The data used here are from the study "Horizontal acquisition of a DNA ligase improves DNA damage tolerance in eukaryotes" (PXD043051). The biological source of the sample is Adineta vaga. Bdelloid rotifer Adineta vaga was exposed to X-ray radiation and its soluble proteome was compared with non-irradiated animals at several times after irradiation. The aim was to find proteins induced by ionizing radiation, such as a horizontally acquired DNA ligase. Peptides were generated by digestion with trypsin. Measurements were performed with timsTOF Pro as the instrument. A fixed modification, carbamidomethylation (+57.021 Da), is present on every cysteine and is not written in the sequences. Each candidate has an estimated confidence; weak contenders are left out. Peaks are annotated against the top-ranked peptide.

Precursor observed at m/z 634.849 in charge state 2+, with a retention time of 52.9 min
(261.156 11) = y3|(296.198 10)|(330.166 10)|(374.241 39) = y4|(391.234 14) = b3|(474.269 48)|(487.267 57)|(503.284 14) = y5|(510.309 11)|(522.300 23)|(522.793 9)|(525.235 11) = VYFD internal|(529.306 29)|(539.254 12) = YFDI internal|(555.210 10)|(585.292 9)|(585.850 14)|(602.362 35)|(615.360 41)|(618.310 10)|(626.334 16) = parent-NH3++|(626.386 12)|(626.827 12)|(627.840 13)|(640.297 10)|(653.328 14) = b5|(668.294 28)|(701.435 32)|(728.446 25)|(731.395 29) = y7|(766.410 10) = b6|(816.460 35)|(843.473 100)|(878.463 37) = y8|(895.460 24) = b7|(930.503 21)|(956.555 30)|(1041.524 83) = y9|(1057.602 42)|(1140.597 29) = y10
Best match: KVYFDIEIGGK, 0.99
PTMs: none | Formula: C60H93N13O17 | Calculated mass: 1267.6812 Da | Share of listed intensity explained: 34% | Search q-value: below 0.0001 | Neutral mass: 1267.683 Da | Stretches of unproven order: G9-K11
Looks chimeric with: VLTIDIKPGWK [z=2] - 487.267 = y4, 615.360 = y5, 728.446 = y6, 843.473 = y7, 956.555 = y8, 1057.602 = y9